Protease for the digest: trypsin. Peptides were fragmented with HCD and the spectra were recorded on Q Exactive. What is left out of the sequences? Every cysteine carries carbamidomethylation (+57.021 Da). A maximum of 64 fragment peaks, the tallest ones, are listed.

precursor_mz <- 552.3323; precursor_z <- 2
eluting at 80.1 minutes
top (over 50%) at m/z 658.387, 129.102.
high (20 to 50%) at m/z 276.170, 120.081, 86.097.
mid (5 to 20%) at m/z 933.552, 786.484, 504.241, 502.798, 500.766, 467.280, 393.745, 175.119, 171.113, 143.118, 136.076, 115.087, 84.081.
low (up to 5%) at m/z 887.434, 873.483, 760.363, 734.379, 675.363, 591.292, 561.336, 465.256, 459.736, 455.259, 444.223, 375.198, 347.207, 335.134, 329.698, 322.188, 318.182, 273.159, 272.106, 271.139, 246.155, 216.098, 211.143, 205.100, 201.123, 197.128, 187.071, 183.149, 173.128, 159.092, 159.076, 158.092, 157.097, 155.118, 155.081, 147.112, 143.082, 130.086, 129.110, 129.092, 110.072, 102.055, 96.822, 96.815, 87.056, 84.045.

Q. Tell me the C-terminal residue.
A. R, that is, arginine.

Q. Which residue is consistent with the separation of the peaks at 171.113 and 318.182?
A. The spacing of 147.069 matches phenylalanine (F), whose residue mass is 147.068.

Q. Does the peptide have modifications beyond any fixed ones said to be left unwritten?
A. No modification to report.

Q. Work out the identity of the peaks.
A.
mz,ion
84.081,imm(K-NH3)
86.097,imm(L/I)
120.081,imm(F)
143.118,a2
158.092,y1-NH3
171.113,b2
175.119,y1
276.170,int FK
318.182,b3
329.698,y6++
347.207,int AFK
393.745,y7++
467.280,y8++
502.798,y9++
561.336,y5
658.387,y6
786.484,y7
933.552,y8

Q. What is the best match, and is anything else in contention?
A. VAFKPTATIR
Match probability: 99%